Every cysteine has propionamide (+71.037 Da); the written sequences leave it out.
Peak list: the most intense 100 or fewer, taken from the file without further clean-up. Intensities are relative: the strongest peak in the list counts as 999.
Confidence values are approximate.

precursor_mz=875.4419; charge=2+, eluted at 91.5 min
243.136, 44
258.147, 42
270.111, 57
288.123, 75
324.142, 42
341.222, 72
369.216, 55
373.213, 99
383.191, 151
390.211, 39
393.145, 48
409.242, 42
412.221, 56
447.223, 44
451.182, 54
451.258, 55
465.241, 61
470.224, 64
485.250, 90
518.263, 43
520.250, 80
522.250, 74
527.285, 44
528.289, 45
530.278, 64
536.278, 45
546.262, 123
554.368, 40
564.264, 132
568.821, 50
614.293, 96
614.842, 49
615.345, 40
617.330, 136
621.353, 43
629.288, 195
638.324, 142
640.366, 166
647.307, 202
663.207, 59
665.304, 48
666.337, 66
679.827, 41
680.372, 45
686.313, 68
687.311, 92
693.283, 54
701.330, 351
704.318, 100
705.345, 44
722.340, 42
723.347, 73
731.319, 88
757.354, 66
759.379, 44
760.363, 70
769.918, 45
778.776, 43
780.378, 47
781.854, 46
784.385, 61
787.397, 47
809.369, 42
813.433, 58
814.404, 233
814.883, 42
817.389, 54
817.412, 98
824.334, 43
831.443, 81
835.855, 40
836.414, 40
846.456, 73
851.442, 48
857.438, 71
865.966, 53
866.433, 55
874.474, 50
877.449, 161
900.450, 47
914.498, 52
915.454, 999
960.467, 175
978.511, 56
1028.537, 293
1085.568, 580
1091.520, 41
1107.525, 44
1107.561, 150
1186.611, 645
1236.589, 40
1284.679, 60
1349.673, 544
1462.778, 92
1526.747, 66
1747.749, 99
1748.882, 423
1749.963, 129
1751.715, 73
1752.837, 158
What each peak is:
y_3 +YFR: 485.250
y_4 +E: 614.293
y_5 +S: 701.330
y_6 +L: 814.404
y_7 +T: 915.454
y_8 +I: 1028.537
y_9 +G: 1085.568
y_10 +T: 1186.611
y_11 +Y: 1349.673
y_12 +I: 1462.778
b_3 +EAS: 288.123
b_5 +IY: 564.264
b_6 +T: 665.304
b_7 +G: 722.340
y_11-18(2+): 666.337
b_3-18: 270.111
b_4-18: 383.191
b_5-18: 546.262
b_6-18: 647.307
b_7-18: 704.318
b_8-18: 817.412
parent-18(2+): 866.433
Peptide matches:
#1 EASIYTGITLSEYFR - 0.99
Formula: C80H120N18O26 | Calculated monoisotopic mass: 1748.8621 Da | Error: +4.1 ppm | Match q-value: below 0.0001 | Protein match: V-type proton ATPase catalytic subunit A (ATP6V1A, P38606) | Residues: 324-338 | Protein's organism: Homo sapiens | Residues the ladder does not order: E1-S3, Y13-R15

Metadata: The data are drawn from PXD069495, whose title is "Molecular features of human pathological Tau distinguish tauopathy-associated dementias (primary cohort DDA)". Organism of origin: Homo sapiens. The peptides result from digestion with trypsin. Instrument for these spectra: timsTOF Pro.